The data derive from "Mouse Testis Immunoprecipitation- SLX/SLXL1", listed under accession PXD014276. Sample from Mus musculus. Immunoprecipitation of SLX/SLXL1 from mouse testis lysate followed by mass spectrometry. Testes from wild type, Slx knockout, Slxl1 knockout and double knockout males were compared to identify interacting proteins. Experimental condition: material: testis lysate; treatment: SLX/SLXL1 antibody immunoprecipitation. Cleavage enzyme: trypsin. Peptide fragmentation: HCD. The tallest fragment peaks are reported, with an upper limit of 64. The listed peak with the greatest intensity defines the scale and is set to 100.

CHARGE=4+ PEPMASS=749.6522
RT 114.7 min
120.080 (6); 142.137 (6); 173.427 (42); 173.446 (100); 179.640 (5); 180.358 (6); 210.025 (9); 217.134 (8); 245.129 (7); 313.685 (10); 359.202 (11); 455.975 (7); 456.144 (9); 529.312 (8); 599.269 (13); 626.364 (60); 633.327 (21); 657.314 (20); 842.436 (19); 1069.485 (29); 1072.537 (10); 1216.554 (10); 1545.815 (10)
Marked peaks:
ion	m/z
y3	359.202
y5	529.312
y6	626.364
y6^2	313.685
b16	1545.815
b22^2	1072.537
y2-NH3	245.129
internal-PISEGD	599.269
Putative peptide: TSGLVVESGHGVSHVVPISEGDLLPGLPSR [0.60]; alternatively anything else [0.40]
Measured neutral mass: 2994.580 Da